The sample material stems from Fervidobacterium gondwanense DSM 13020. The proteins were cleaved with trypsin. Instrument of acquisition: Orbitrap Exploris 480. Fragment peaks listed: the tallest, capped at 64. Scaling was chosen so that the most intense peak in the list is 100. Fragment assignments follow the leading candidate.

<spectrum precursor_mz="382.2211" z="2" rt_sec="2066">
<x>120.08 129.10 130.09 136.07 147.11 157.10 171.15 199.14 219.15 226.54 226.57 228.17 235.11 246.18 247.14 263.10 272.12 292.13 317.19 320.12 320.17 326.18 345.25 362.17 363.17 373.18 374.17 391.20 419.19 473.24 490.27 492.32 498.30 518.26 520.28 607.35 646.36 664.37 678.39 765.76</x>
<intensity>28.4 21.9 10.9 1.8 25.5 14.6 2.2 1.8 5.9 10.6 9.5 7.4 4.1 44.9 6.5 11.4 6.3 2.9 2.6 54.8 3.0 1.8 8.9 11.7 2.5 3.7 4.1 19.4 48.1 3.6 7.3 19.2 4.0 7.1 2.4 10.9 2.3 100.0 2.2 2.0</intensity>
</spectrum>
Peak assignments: 120.08 = imm F | 129.10 = a2 | 130.09 = y1-17 | 147.11 = y1 | 157.10 = b2 | 171.15 = VV-28 internal | 199.14 = VV internal | 219.15 = FV-28 internal | 228.17 = y2-18 | 235.11 = DF-28 internal | 246.18 = y2 | 247.14 = FV internal | 263.10 = DF internal | 272.12 = b3 | 320.12 = GDF internal | 345.25 = y3 | 362.17 = DFV internal | 391.20 = a4 | 419.19 = b4 | 490.27 = a5 | 492.32 = y4 | 518.26 = b5 | 607.35 = y5 | 646.36 = y6-18 | 664.37 = y6
Best candidate: VGDFVVK
Match confidence: near certain
Could also be: none
PTMs: none
Error: +0.1 ppm
Intensity explained: 89%
Bonds covered: 6 of 6
Taxon: Fervidobacterium gondwanense
Neutral mass: 762.428 Da
Residues whose order the peaks leave open: none